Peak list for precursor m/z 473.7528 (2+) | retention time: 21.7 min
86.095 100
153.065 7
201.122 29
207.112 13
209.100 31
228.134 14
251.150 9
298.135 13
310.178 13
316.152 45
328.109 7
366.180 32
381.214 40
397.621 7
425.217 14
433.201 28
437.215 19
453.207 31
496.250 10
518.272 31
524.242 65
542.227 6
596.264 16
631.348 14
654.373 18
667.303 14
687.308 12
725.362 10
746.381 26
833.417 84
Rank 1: LSDLHAYK
P(correct): 99%
Chemical formula: C43H67N11O13; Monoisotopic mass: 945.4920 Da; Mass error: -1.0 ppm; Cleavages seen: 6 of 7; Termini: one end was not made by the enzyme; Order not shown by the fragments: Y7-K8
Fragment ions:
immonium L/I	86.095
b_2	201.122
int(LH)	251.150
b_3-H2O	298.135
y_2	310.178
b_3	316.152
int(DLH)	366.180
y_3	381.214
int(DLHA)	437.215
int(SDLH)	453.207
y_4	518.272
y_5	631.348
y_6	746.381
y_7	833.417

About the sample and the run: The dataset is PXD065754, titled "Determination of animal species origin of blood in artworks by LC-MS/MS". Proteolysis: trypsin. Recorded on timsTOF HT.